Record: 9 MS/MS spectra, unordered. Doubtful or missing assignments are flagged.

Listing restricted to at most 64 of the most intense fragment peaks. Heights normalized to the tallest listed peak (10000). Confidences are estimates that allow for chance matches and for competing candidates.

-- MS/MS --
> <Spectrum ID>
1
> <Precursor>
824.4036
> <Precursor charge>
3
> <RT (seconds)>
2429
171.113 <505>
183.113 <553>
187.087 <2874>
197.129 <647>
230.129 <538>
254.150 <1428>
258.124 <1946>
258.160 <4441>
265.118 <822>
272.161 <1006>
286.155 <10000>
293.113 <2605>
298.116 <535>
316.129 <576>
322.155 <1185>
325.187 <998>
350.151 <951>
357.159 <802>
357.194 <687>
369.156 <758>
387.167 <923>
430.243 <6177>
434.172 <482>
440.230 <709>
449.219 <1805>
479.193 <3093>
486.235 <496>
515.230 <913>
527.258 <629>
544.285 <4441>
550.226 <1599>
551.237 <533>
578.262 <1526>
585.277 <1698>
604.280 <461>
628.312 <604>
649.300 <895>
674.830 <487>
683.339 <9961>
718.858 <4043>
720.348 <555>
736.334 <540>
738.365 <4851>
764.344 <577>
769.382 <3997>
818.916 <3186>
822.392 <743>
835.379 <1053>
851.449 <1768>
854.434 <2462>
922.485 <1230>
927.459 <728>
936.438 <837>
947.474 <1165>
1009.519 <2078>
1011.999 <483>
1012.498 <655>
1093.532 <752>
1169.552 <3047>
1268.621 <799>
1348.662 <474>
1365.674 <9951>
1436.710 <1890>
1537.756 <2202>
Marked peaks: [(430.243, "y4"), (544.285, "y5 +N"), (738.365, "y6 +H[+57.0215]"), (851.449, "y7 +I"), (922.485, "y8 +A"), (1009.519, "y9 +S"), (1169.552, "y10 +C[+57.0215]"), (585.277, "y10^2+"), (1268.621, "y11 +V"), (1365.674, "y12 +P"), (683.339, "y12^2+"), (1436.710, "y13 +A"), (718.858, "y13^2+"), (1537.756, "y14 +T"), (769.382, "y14^2+"), (818.916, "y15^2+ +V"), (854.434, "y16^2+ +A"), (947.474, "y17^2+ +W"), (1011.999, "y18^2+ +E"), (1093.532, "y19^2+ +Y"), (286.155, "b2 +VW"), (449.219, "b3 +Y"), (578.262, "b4 +E"), (764.344, "b5 +W"), (835.379, "b6 +A"), (527.258, "y5-NH3"), (720.348, "y6-H2O"), (674.830, "y12-NH3^2+"), (258.160, "a2"), (171.113, "internal AV"), (197.129, "internal PV"), (230.129, "internal WA-CO"), (254.150, "internal AVT-H2O"), (258.124, "internal WA"), (265.118, "internal YE-CO"), (272.161, "internal AVT"), (293.113, "internal YE"), (316.129, "internal EW"), (322.155, "internal WY-CO"), (350.151, "internal WY"), (357.159, "internal PVC[+57.0215]"), (357.194, "internal WAV"), (369.156, "internal EWA-H2O"), (387.167, "internal EWA"), (479.193, "internal WYE"), (486.235, "internal EWAV"), (515.230, "internal PVC[+57.0215]SA"), (628.312, "internal PVC[+57.0215]SAI"), (1012.498, "y18^2+ 13C")]
Match: VWYEWAVTAPVC[+57.0215]SAIH[+57.0215]NPTGR
Reliability: good, 90%
Error: +1.5 ppm
Taxon: Homo sapiens

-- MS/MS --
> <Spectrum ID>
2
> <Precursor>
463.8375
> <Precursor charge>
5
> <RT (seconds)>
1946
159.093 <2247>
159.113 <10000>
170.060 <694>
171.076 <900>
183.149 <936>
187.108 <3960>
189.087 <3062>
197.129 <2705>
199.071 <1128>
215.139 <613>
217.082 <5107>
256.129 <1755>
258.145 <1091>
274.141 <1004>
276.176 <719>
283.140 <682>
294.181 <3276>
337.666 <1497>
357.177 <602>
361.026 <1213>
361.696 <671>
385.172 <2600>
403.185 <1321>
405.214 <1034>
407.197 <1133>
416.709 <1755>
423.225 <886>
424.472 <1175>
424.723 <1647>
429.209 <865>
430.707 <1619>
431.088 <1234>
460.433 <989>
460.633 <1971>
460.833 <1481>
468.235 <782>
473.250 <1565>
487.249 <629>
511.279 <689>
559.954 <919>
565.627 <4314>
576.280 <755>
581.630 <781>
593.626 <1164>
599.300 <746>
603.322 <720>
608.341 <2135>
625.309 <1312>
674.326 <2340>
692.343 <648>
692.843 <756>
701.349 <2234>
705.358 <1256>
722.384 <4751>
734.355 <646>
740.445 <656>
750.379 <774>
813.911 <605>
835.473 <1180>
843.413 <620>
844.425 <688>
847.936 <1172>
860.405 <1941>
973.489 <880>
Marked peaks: nothing assigned
Match: unknown

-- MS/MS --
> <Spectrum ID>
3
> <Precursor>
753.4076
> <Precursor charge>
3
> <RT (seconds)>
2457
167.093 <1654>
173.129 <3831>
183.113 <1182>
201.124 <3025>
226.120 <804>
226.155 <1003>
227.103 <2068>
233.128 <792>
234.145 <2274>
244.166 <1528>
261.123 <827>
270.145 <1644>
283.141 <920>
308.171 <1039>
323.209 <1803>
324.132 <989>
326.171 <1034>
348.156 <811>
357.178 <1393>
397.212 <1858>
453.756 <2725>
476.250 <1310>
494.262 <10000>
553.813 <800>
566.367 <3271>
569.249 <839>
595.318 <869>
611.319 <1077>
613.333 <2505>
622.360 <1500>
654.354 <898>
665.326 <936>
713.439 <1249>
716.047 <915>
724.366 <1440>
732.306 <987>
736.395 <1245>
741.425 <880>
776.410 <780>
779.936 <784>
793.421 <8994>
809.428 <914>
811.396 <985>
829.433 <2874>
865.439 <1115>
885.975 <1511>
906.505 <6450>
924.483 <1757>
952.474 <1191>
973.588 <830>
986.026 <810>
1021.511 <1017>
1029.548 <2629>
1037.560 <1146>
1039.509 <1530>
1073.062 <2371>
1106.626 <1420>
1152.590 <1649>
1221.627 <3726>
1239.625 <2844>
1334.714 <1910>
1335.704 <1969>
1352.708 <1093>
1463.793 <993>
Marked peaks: [(234.145, "y2 +SK"), (397.212, "y3 +Y"), (494.262, "y4 +P"), (622.360, "y5 +K"), (736.395, "y6 +N"), (793.421, "y7 +G"), (906.505, "y8 +L"), (453.756, "y8^2+"), (1106.626, "y10 +SI"), (553.813, "y10^2+"), (1463.793, "y13 +EID"), (829.433, "y14^2+ +H[+57.0215]"), (885.975, "y15^2+ +I"), (986.026, "y17^2+ +SI"), (1029.548, "y18^2+ +S"), (1073.062, "y19^2+ +S"), (201.124, "b2 +LS"), (924.483, "b8"), (1037.560, "b9 +I"), (1152.590, "b10 +D"), (1239.625, "b11 +S"), (1352.708, "b12 +I"), (476.250, "y4-H2O"), (183.113, "b2-H2O"), (270.145, "b3-H2O"), (357.178, "b4-H2O"), (173.129, "a2"), (226.155, "internal KP"), (233.128, "internal PY-CO"), (261.123, "internal PY"), (308.171, "internal IH[+57.0215]"), (324.132, "internal H[+57.0215]E"), (348.156, "internal PYS")]
Match: LSSSIIH[+57.0215]EIDSILGNKPYSK
Reliability: fair, 75%
Competing matches: LSSSIIHE[+57.0215]IDSILGNKPYSK (speculative, 15%)
Taxon: Homo sapiens

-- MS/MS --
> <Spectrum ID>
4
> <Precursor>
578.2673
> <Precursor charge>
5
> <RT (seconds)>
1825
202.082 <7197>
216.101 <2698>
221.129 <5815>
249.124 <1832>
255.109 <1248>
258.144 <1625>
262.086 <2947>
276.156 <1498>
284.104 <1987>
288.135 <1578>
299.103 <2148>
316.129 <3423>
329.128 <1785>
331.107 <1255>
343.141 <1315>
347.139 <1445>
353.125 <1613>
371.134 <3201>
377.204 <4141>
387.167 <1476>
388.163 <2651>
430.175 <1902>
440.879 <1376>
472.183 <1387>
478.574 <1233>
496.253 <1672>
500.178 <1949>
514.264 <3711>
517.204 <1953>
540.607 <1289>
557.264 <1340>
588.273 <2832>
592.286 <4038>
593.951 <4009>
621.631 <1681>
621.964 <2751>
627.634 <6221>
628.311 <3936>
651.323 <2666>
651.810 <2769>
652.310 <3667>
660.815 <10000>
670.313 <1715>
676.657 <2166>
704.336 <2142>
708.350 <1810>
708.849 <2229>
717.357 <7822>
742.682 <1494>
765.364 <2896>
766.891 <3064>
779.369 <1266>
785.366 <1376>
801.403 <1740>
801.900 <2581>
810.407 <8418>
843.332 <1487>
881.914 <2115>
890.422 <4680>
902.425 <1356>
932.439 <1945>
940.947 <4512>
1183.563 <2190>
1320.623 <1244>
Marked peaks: [(276.156, "y2 +EK"), (377.204, "y3 +T"), (514.264, "y4 +H"), (651.323, "y5 +H"), (765.364, "y6 +N"), (902.425, "y7 +H"), (1183.563, "y10 +E[-18.0106]GL"), (592.286, "y10^2+"), (1320.623, "y11 +H"), (660.815, "y11^2+"), (440.879, "y11^3+"), (717.357, "y12^2+ +L"), (478.574, "y12^3+"), (766.891, "y13^2+ +V"), (810.407, "y14^2+ +S"), (540.607, "y14^3+"), (890.422, "y15^2+ +C[+57.0215]"), (593.951, "y15^3+"), (940.947, "y16^2+ +T"), (627.634, "y16^3+"), (676.657, "y17^3+ +F"), (202.082, "b2 +SN"), (388.163, "b3 +W"), (517.204, "b4 +E"), (258.144, "y2-H2O"), (496.253, "y4-H2O"), (249.124, "y4-NH3^2+"), (651.810, "y11-H2O^2+"), (708.350, "y12-H2O^2+"), (708.849, "y12-NH3^2+"), (801.403, "y14-H2O^2+"), (801.900, "y14-NH3^2+"), (881.914, "y15-NH3^2+"), (932.439, "y16-NH3^2+"), (371.134, "b3-NH3"), (500.178, "b4-NH3"), (843.332, "b8-NH3"), (262.086, "internal TC[+57.0215]"), (288.135, "internal WE-CO"), (316.129, "internal WE"), (329.128, "internal C[+57.0215]SV-H2O"), (347.139, "internal C[+57.0215]SV"), (387.167, "internal WEA"), (430.175, "internal NWE"), (652.310, "y11-H2O^2+ 13C")]
Match: SNWEAGNTFTC[+57.0215]SVLHE[-18.0106]GLHNHHTEK
Reliability: good, 85%
Competing matches: anything else (speculative, 15%)
Error: +3.8 ppm

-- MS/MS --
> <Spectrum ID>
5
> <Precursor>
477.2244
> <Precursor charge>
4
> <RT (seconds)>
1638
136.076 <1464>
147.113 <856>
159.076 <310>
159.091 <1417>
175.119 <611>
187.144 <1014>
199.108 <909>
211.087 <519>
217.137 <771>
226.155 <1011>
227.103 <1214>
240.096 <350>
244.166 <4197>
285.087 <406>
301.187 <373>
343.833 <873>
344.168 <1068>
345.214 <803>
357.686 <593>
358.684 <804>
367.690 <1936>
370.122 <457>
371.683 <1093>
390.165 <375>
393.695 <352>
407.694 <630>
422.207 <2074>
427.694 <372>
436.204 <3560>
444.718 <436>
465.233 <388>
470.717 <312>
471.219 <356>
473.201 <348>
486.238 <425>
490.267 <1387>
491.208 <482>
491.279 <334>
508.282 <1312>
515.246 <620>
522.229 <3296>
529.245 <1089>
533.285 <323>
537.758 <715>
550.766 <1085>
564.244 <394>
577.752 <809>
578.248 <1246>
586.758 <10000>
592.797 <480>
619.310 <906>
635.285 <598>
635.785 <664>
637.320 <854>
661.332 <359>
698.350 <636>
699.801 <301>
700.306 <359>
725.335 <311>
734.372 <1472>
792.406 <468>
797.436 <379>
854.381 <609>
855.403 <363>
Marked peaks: [(147.113, "y1 +K"), (244.166, "y2 +P"), (345.214, "y3 +T"), (508.282, "y4 +Y"), (637.320, "y5 +E"), (734.372, "y6 +P"), (367.690, "y6^2+"), (371.683, "b5^2+"), (436.204, "b6^2+ +E"), (529.245, "b7^2+ +W"), (586.758, "b8^2+ +D"), (635.285, "b9^2+ +P"), (699.801, "b10^2+ +E"), (226.155, "y2-H2O"), (490.267, "y4-H2O"), (619.310, "y5-H2O"), (358.684, "y6-H2O^2+"), (725.335, "b5-NH3"), (854.381, "b6-NH3"), (427.694, "b6-NH3^2+"), (577.752, "b8-H2O^2+"), (578.248, "b8-NH3^2+"), (199.108, "internal TP"), (227.103, "internal PE"), (390.165, "internal PEY"), (136.076, "imm Y"), (159.091, "imm W"), (635.785, "b9^2+ 13C"), (700.306, "b10^2+ 13C")]
Match: [+57.0215]-RNREEEWDPEYTPK
Reliability: tentative, 40%
Competing matches: RNREE[+57.0215]EWDPEYTPK (speculative, 15%); RNRE[+57.0215]EEWDPEYTPK (speculative, 15%); anything else (speculative, 30%)

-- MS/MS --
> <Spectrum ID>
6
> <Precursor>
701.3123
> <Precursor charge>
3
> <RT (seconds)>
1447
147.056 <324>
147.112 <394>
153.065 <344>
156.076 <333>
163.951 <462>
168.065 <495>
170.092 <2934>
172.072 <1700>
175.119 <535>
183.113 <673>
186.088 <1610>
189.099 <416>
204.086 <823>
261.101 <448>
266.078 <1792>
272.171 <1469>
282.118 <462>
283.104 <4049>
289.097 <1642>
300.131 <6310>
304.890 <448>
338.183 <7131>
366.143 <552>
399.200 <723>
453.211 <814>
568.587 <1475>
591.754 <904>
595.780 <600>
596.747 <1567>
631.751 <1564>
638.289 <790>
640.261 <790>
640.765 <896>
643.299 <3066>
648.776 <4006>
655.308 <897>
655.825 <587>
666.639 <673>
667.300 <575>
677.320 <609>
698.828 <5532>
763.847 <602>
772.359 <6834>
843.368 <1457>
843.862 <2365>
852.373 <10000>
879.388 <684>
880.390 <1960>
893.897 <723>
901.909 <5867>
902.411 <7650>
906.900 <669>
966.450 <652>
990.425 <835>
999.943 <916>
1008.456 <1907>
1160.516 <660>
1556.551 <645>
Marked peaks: [(175.119, "y1 +R"), (272.171, "y2 +P"), (643.299, "y5 +PC[+57.0215]N"), (655.308, "y10^2+"), (698.828, "y11^2+ +S"), (772.359, "y12^2+ +F"), (852.373, "y13^2+ +C[+57.0215]"), (901.909, "y14^2+ +V"), (172.072, "b2 +NG"), (300.131, "b3 +Q"), (399.200, "b4 +V"), (595.780, "y9-H2O^2+"), (763.847, "y12-NH3^2+"), (843.368, "y13-H2O^2+"), (843.862, "y13-NH3^2+"), (282.118, "b3-H2O"), (283.104, "b3-NH3"), (186.088, "internal GQ"), (902.411, "y14^2+ 13C")]
Match: NGQVC[+57.0215]FSTQDH[+57.0215]KPC[+57.0215]NPR
Reliability: tentative, 45%
Competing matches: NGQVC[+57.0215]FSTQDHK[+57.0215]PC[+57.0215]NPR (speculative, 20%); NGQVC[+57.0215]FSTQD[+57.0215]HKPC[+57.0215]NPR (speculative, 10%); anything else (speculative, 25%)

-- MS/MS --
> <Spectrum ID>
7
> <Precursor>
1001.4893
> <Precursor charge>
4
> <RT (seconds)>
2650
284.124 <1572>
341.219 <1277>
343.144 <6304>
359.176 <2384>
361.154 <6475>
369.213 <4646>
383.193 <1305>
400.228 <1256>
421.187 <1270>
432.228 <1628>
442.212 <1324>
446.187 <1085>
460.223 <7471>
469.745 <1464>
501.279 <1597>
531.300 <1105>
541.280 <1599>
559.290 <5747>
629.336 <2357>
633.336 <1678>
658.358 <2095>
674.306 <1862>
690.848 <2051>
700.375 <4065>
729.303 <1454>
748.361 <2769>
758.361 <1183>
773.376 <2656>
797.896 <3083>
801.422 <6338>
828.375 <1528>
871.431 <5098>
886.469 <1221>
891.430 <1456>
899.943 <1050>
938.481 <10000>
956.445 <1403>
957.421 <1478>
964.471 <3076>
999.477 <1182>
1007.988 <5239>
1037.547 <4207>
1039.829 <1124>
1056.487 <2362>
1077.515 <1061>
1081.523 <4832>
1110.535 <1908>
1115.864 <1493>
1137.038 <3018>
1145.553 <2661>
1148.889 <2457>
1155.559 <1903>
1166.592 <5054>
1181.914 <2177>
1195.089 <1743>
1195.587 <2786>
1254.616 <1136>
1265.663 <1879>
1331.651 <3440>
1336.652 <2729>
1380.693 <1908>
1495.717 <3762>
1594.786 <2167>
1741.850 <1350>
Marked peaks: [(400.228, "y3 +QPR"), (501.279, "y4 +T"), (629.336, "y5 +Q"), (700.375, "y6 +A"), (801.422, "y7 +T"), (938.481, "y8 +H"), (469.745, "y8^2+"), (1037.547, "y9 +V"), (1166.592, "y10 +E"), (1265.663, "y11 +V"), (633.336, "y11^2+"), (1380.693, "y12 +D"), (690.848, "y12^2+"), (1495.717, "y13 +D"), (748.361, "y13^2+"), (1594.786, "y14 +V"), (797.896, "y14^2+"), (1741.850, "y15 +F"), (871.431, "y15^2+"), (964.471, "y16^2+ +W"), (1007.988, "y17^2+ +S"), (1081.523, "y18^2+ +F"), (1145.553, "y19^2+ +Q"), (1195.089, "y20^2+ +V"), (1336.652, "y22^2+ +PE[+57.0215]"), (891.430, "y22^3+"), (1039.829, "y26^3+"), (1077.515, "y27^3+ +I"), (1115.864, "y28^3+ +D"), (1148.889, "y29^3+ +V"), (1181.914, "y30^3+ +V"), (361.154, "b3 +VTC[+57.0215]"), (460.223, "b4 +V"), (559.290, "b5 +V"), (658.358, "b6 +V"), (886.469, "b8 +DI"), (1331.651, "b12"), (1254.616, "b21^2+"), (999.477, "y17-NH3^2+"), (1137.038, "y19-NH3^2+"), (343.144, "b3-H2O"), (442.212, "b4-H2O"), (541.280, "b5-H2O"), (432.228, "a4"), (531.300, "a5"), (284.124, "internal PE[+57.0215]"), (359.176, "internal C[+57.0215]VV"), (383.193, "internal PE[+57.0215]V"), (421.187, "internal FSW"), (446.187, "internal SKDD"), (1195.587, "y20^2+ 13C")]
Match: VTC[+57.0215]VVVDISKDDPE[+57.0215]VQFSWFVDDVEVHTAQTQPR
Reliability: fair, 70%
Competing matches: anything else (speculative, 30%)

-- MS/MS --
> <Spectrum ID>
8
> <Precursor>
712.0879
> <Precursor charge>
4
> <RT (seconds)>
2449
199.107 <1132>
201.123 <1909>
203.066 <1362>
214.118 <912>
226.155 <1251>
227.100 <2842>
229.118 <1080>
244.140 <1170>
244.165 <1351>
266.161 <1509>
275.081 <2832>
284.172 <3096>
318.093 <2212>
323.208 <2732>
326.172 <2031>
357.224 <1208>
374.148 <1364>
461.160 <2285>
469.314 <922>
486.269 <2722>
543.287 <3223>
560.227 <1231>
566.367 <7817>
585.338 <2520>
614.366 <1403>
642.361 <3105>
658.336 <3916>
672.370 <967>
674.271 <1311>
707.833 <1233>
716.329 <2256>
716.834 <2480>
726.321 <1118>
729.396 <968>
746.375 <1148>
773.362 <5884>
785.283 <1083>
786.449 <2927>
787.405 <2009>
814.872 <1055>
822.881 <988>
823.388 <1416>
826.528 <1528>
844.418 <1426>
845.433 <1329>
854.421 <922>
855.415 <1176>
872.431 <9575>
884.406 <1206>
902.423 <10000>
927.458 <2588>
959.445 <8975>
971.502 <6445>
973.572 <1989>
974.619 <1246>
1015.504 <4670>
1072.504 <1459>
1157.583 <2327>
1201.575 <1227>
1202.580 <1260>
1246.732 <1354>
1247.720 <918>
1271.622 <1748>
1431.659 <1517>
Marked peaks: nothing assigned
Match: no reliable match

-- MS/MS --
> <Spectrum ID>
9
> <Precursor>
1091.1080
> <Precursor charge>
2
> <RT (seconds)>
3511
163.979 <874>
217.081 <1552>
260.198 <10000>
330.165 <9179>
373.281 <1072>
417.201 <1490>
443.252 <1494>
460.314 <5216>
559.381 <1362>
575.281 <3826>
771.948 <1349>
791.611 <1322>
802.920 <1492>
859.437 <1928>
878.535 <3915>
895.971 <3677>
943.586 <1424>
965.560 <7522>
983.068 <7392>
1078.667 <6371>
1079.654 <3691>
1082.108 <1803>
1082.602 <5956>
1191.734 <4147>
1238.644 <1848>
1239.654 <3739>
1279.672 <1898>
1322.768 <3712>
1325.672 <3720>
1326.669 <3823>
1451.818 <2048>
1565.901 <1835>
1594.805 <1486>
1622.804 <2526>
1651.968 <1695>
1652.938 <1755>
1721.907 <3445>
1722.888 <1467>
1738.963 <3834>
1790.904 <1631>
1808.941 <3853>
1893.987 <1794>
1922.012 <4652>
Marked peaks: nothing assigned
Match: no peptide assigned

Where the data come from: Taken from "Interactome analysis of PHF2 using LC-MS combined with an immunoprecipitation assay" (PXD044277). This sample is of Homo sapiens origin. Experimental condition: strain: HepG2; material: cells; genotype: overexpression of Flag/SBP-tagged PHF2; extract: anti-Flag affinity pull-down; treatment: bait: Flag/SBP-PHF2. Digestion of the proteins employed trypsin. Tandem mass spectra were obtained on Q Exactive by means of HCD fragmentation.